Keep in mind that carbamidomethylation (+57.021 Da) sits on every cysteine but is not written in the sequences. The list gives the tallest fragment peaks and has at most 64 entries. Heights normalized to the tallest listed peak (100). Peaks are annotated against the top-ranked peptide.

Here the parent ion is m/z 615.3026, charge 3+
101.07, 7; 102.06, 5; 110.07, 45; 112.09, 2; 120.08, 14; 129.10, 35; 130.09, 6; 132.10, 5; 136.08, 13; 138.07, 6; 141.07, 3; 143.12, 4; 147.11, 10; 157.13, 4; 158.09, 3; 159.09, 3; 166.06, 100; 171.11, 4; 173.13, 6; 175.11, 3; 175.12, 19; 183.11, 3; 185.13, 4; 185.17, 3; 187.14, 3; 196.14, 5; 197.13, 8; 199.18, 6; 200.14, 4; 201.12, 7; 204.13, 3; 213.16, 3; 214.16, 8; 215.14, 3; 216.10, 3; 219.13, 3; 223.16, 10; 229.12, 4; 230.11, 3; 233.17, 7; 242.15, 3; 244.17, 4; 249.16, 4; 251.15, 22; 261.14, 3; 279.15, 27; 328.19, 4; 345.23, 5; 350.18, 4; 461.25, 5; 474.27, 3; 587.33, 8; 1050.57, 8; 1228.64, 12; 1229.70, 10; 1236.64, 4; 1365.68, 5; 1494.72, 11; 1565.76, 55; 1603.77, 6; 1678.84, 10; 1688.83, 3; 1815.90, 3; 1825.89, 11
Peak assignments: b1 = 166.06 | y13 = 1565.76 | immonium H = 110.07 | b2 = 279.15 | a2 = 251.15 | y1 = 175.12 | immonium Y = 136.08 | y12 = 1494.72 | y14 = 1678.84 | y8 = 1050.57 | internal-EV-28 = 201.12 | a1 = 138.07 | immonium E = 102.06 | y3 = 345.23 | y11 = 1365.68 | b3 = 350.18 | internal-VA-28 = 143.12 | y10 = 1236.64 | internal-VA = 171.11 | internal-EV = 229.12 | internal-IA-28 = 157.13 | internal-IA = 185.13 | y1-17 = 158.09 | y4 = 474.27 | b2-18 = 261.14 | immonium R-17 = 112.09
Leading candidate: (fo)-HIAEEADRKYEEVAR
Chance of being right: 85%
Close rivals: nothing close
Mods: formylation on the N-terminus | Calculated mass: 1842.8860 Da | Mass error: -0.0 ppm | Matched intensity: 62% | Backbone bonds with an ion: 9 of 14 | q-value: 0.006 | Stretches of unproven order: A6-D7, R8-E11, V13-A14

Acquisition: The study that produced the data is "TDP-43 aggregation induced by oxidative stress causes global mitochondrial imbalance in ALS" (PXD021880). The analysed material came from Mus musculus. Digested with trypsin. MS instrument: Q Exactive HF. The software merged each recognised isotope cluster into one peak at charge 1.